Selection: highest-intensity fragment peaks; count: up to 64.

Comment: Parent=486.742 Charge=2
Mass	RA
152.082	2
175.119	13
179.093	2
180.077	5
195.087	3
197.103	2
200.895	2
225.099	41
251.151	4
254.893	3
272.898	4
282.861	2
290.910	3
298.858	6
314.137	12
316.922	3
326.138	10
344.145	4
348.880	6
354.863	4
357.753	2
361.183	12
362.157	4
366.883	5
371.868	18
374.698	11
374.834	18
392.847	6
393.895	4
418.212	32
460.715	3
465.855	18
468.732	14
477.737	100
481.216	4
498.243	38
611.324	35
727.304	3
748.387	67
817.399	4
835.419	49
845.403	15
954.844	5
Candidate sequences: {"HSHIHGER": "99%"}
Formula: C40H61N17O12; Monoisotopic mass: 971.4686 Da; Intensity explained: 70%; Bond coverage: 6 of 7; Order taken from the database: G6-E7
Fragment ions: prec-H2O++ (477.737); y6 (748.387); y7 (835.419); b2 (225.099); y4 (498.243); y5 (611.324); y7++ (418.212); y1 (175.119); y3 (361.183); y6++ (374.698); b3-H2O (344.145); b3 (362.157); internal HI (251.151); y4-NH3 (481.216); internal HG (195.087); a2 (197.103)

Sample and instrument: The specimen is from Arabidopsis thaliana. The peptides come from proteins digested with trypsin.